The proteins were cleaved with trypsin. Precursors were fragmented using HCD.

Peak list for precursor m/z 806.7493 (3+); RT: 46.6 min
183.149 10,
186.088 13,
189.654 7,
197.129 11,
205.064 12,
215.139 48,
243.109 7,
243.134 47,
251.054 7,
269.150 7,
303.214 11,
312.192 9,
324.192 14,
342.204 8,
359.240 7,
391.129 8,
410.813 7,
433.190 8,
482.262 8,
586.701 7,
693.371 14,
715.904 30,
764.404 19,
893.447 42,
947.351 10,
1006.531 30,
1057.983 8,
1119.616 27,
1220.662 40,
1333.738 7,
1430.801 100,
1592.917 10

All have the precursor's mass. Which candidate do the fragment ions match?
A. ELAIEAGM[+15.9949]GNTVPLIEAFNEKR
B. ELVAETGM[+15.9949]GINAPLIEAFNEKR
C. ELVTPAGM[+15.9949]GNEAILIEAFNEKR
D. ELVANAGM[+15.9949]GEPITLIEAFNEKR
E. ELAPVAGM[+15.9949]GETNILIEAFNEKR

D, that is, ELVANAGM[+15.9949]GEPITLIEAFNEKR.

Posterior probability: 0.99
Ion assignments:
1430.80,y12
215.14,a2
243.13,b2
893.45,y7
1220.66,y10
1006.53,y8
715.90,y12(2+)
1119.62,y9
764.40,y6
324.19,b3-H2O
693.37,y5
186.09,int. AN
205.06,int. GM[+15.9949]
303.21,y2
312.19,int. PIT
391.13,int. GM[+15.9949]GE
342.20,b3
1333.74,y11
243.11,int. NAG